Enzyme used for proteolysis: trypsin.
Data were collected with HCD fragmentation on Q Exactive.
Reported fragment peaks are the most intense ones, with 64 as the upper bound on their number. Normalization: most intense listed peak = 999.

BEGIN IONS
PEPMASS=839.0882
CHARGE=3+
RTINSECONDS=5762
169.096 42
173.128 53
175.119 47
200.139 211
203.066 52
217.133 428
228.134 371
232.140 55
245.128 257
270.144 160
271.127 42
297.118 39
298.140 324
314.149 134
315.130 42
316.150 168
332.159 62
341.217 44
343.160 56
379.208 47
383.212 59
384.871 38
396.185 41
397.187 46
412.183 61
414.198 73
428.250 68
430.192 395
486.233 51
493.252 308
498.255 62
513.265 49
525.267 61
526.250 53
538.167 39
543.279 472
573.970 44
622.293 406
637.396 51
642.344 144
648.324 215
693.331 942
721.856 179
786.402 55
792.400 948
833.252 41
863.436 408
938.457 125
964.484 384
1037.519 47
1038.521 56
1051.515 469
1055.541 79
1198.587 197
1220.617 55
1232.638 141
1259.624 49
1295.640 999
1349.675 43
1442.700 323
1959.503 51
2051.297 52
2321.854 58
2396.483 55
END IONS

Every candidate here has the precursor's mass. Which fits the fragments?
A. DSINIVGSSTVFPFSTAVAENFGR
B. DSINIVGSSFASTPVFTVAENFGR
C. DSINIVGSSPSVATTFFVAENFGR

Option A, DSINIVGSSTVFPFSTAVAENFGR. Matched ions (b and y): 22 for A, 13 for B and 13 for C.

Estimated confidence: 99%
Assignments:
  175.119 y1
  200.139 IN-CO internal
  203.066 b2
  217.133 FP-CO internal
  228.134 IN internal
  232.140 y2
  245.128 FP internal
  297.118 AEN-H2O internal
  298.140 b3-H2O
  314.149 PFS-H2O internal
  315.130 AEN internal
  316.150 b3
  332.159 PFS internal
  341.217 INI internal
  379.208 y3
  412.183 b4-H2O
  414.198 VAEN internal
  428.250 SINI internal
  430.192 b4
  493.252 y4
  525.267 b5-H2O
  526.250 b5-NH3
  543.279 b5
  622.293 y5
  642.344 b6
  648.324 y12(2+)
  693.331 y6
  721.856 y13(2+)
  786.402 b8
  792.400 y7
  863.436 y8
  964.484 y9
  1051.515 y10
  1055.541 b11-H2O
  1198.587 y11
  1220.617 b12
  1295.640 y12
  1442.700 y13